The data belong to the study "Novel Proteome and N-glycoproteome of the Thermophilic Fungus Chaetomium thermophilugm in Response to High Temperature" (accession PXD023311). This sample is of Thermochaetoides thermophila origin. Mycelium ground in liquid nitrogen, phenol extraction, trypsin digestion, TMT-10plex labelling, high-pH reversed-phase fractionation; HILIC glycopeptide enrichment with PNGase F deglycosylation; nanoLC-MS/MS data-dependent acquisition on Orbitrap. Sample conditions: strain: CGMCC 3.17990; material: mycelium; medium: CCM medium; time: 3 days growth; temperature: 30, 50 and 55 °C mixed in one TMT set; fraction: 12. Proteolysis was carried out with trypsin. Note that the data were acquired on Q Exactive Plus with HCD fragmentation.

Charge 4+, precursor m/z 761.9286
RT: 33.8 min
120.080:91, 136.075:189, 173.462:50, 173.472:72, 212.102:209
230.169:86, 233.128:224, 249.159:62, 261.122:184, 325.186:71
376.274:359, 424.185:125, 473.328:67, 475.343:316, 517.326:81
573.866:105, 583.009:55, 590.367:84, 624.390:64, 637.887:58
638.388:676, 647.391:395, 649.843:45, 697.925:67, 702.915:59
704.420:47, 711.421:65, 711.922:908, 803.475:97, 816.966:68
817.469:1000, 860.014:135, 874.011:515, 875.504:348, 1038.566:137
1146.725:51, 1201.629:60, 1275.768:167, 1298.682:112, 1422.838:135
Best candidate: (tmt)-K(tmt)FELGLEFPNLPYYIDGDVK(tmt) [near certain]
Calculated monoisotopic mass: 3043.6879 Da
Protein's organism: Schistosoma japonicum
Order not shown by the fragments: K1-G5, P9-N10, I15-D16
Peak assignments: imm. F 120.080, imm. Y 136.075, internal PN 212.102, whole tag 230.169, internal PY-CO 233.128, internal PY 261.122, internal PNL 325.186, y1+ 376.274, internal PYY 424.185, y2+ 475.343, b5++ 517.326, b6++ 573.866, y3+ 590.367, b7++ 638.388, y4+ 647.391, y9++ 649.843, b8-H2O++ 702.915, b8++ 711.922, b10++ 817.469, b11++ 874.011, y6+ 875.504, y7+ 1038.566, b6+ 1146.725, y8+ 1201.629, b7+ 1275.768, y9+ 1298.682, b8+ 1422.838